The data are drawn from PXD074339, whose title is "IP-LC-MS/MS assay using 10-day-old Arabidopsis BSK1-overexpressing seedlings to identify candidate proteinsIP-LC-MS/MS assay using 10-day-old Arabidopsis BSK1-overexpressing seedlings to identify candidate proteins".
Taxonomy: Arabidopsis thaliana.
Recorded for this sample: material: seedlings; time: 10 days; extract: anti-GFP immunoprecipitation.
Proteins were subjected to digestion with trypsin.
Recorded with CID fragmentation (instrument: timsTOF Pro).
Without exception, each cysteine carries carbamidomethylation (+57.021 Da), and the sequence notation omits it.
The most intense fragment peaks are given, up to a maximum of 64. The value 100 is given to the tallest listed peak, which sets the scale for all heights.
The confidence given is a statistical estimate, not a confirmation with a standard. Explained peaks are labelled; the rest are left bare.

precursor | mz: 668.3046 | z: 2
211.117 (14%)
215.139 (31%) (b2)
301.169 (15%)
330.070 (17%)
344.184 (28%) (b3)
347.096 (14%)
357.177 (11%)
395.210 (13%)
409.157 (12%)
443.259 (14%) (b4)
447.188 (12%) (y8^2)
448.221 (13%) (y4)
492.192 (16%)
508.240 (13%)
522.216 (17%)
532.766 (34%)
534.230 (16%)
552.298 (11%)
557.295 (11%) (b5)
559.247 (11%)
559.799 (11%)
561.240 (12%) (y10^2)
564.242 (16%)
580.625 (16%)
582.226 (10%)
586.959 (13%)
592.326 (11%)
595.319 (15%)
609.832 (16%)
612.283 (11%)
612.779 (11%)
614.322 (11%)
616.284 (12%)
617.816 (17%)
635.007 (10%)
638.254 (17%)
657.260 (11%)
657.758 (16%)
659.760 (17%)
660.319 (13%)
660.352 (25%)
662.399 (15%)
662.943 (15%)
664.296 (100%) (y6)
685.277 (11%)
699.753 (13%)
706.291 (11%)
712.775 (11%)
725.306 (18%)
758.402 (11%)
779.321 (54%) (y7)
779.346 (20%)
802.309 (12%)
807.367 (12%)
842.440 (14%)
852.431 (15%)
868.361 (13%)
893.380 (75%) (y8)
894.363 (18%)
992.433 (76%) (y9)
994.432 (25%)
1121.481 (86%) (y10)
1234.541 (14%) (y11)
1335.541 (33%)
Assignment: TIEVNDTDSEGR
Chance of being right: 0.99
Modified residues: none | Explained intensity: 41% | Backbone bonds with an ion: 7 of 11 | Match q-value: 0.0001 | Order not fixed by the main ion series: T7-D8, S9-R12